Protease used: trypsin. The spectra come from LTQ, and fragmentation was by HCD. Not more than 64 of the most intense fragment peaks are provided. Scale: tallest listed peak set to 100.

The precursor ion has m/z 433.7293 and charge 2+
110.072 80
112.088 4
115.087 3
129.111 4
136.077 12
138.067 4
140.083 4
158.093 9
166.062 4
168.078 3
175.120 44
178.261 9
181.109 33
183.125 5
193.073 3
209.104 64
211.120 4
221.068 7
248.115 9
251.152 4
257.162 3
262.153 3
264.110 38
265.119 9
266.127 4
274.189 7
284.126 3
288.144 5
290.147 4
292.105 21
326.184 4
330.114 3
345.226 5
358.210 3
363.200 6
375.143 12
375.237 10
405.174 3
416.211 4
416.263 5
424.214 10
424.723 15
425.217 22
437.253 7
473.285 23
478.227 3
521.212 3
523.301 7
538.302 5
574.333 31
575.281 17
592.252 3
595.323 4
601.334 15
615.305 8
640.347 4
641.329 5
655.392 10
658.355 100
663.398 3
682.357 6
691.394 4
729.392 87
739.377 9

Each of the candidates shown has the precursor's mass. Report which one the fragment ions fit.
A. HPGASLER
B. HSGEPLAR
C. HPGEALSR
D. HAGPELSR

It's D: HAGPELSR. A count of matched b and y ions gives 2 for A, 2 for B, 4 for C and 8 for D.

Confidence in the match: confident, 99%
Annotation: y1+ (175.12), y2+ (262.15), y3+ (375.24), y5+ (601.33), y6+ (658.36), y7+ (729.39), b2+ (209.10), b3+ (266.13), y1-NH3+ (158.09), y3-NH3+ (358.21), y6-H2O+ (640.35), y6-NH3+ (641.33), b3-H2O+ (248.12), a2+ (181.11), precursor-H2O++ (424.72), precursor-NH3++ (425.22), int(GPE) (284.13), H immonium (110.07), R-NH3 immonium (112.09)